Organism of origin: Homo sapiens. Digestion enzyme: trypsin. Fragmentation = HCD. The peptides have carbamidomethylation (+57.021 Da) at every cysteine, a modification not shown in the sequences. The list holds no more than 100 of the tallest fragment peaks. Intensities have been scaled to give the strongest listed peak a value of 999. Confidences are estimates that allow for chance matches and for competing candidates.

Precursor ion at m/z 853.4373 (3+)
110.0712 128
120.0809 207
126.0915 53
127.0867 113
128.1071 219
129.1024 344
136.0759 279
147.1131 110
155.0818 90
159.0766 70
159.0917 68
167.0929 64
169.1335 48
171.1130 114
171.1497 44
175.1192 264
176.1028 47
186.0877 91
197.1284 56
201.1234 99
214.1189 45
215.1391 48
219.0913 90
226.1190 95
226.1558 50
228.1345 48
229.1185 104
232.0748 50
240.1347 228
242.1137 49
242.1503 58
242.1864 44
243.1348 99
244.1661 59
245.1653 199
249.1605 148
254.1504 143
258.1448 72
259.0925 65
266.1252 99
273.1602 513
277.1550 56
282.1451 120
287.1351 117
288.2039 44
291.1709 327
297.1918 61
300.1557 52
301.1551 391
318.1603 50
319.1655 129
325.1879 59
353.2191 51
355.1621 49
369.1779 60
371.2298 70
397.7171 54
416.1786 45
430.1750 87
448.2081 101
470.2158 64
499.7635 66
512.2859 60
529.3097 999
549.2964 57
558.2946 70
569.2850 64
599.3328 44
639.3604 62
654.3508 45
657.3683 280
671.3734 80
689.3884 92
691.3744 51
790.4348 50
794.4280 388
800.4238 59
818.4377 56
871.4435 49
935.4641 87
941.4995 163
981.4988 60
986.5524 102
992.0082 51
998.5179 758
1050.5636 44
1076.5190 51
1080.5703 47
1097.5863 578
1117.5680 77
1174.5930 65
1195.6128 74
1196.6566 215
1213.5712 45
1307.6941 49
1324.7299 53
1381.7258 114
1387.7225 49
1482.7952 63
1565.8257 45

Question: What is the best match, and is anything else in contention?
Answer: {"[Acetyl]-LYEKLEEETGQVVGFHQPGSIR": 0.99}

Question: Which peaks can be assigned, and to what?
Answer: Imm-H (110.0712), Imm-F (120.0809), int(PG-CO) (127.0867), a1 (128.1071), Imm-Y (136.0759), int(PG) (155.0818), int(TG) (159.0766), y1 (175.1192), int(GQ) (186.0877), int(SI) (201.1234), int(LE-CO) (215.1391), int(QP) (226.1190), int(QV) (228.1345), int(EK-H2O) (240.1347), int(PGS) (242.1137), int(KL) (242.1864), int(LE) (243.1348), int(EK) (258.1448), int(EE) (259.0925), int(HQ) (266.1252), int(TGQ) (287.1351), y2 (288.2039), a2 (291.1709), b2-H2O (301.1551), b2 (319.1655), int(EKL-H2O) (353.2191), int(EKL) (371.2298), y7^2 (397.7171), int(ETGQ) (416.1786), b3 (448.2081), int(GFHQ) (470.2158), y9^2 (499.7635), y5-NH3 (512.2859), y5 (529.3097), y10^2 (549.2964), b4-H2O (558.2946), y6-H2O (639.3604), y12-NH3^2 (654.3508), y6 (657.3683), b5-H2O (671.3734), b5 (689.3884), y13^2 (691.3744), a6 (790.4348), y7 (794.4280), b6-H2O (800.4238), b6 (818.4377), y17^2 (935.4641), y8 (941.4995), y9-NH3 (981.4988), y18^2 (992.0082), y9 (998.5179), b8 (1076.5190), y10-NH3 (1080.5703), y10 (1097.5863), y11 (1196.6566), y12-NH3 (1307.6941), y13 (1381.7258), y14 (1482.7952)

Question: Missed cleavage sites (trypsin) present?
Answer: No cut occurred after K4, so the count is 1.